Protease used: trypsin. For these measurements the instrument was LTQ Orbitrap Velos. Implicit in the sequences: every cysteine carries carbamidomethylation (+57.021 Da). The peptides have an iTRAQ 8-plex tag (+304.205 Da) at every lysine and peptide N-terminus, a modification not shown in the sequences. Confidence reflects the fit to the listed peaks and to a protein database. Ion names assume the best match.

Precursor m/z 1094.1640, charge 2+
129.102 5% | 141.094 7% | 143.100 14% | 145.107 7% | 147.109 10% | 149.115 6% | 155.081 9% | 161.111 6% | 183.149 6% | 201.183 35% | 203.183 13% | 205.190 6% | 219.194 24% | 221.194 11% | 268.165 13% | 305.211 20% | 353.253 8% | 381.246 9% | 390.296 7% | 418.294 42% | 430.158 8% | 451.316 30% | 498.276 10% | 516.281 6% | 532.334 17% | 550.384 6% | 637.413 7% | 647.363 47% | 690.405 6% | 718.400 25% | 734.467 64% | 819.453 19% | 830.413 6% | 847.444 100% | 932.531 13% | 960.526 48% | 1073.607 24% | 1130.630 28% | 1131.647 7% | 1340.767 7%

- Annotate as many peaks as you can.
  [(451.316, "y1 +K"), (550.384, "y2 +V"), (637.413, "y3 +S"), (734.467, "y4 +P"), (418.294, "b1 +I"), (532.334, "b2 +N"), (647.363, "b3 +D"), (718.400, "b4 +A"), (847.444, "b5 +E"), (960.526, "b6 +I"), (1073.607, "b7 +L"), (1130.630, "b8 +G"), (1340.767, "b10 +PL"), (830.413, "b5-17"), (390.296, "a1"), (690.405, "a4"), (819.453, "a5"), (932.531, "a6"), (155.081, "internal GP"), (268.165, "internal LGP"), (381.246, "internal ILGP"), (430.158, "internal NDAE"), (305.211, "whole tag")]

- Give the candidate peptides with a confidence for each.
  INDAEILGPLIPSVK
Probability: 0.99

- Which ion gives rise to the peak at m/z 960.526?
  It is b6 at m/z 960.526: the first 6 residues (INDAEI), charge 1+.

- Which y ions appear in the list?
  y1, y2, y3 and y4.

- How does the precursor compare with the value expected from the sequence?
  Against the calculated m/z of 1094.1641, the error is -0.1 ppm.

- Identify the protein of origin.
  Coatomer subunit beta (COPbeta, B7FZV8), residues 149 to 163.